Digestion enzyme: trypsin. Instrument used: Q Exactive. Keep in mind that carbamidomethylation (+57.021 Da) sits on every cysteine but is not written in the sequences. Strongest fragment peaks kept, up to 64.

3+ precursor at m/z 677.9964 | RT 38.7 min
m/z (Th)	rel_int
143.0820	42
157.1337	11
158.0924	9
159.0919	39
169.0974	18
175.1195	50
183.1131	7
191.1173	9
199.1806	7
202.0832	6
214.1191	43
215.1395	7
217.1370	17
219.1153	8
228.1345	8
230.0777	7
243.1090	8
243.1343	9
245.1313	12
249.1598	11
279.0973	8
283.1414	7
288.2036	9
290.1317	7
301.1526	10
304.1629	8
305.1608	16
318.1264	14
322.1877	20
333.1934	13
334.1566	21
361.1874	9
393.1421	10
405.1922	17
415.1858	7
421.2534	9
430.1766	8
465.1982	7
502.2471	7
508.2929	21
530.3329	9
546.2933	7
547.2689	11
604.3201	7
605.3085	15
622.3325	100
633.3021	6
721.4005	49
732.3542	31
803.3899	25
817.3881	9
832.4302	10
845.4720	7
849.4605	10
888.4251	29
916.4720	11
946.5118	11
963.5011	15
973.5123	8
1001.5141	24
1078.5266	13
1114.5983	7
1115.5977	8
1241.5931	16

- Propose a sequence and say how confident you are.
  AAAFWMIYDNQVNSVFR
Reliability: confident

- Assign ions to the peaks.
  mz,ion
622.33,y5
175.12,y1
721.40,y6
214.12,b3
143.08,b2
159.09,immonium W
334.16,internal-FW
508.29,y4
322.19,y2
217.14,internal-MI-CO
405.19,internal-AFW
1241.59,y10
305.16,y2-NH3
605.31,y5-NH3
963.50,y8
318.13,internal-WM
1078.53,y9
333.19,a4
245.13,internal-MI
547.27,b5
849.46,y7
393.14,internal-YDN
301.15,internal-VNS
832.43,y7-NH3
421.25,y3
361.19,b4
158.09,y1-NH3
191.12,internal-AF-CO
228.13,internal-QV
243.11,internal-NQ
279.10,internal-YD
219.12,internal-AF
283.14,internal-VNS-H2O
290.13,internal-WM-CO
230.08,internal-DN
465.20,internal-FWM
604.32,y5-H2O
202.08,internal-NS

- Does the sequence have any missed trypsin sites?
  Count: 0.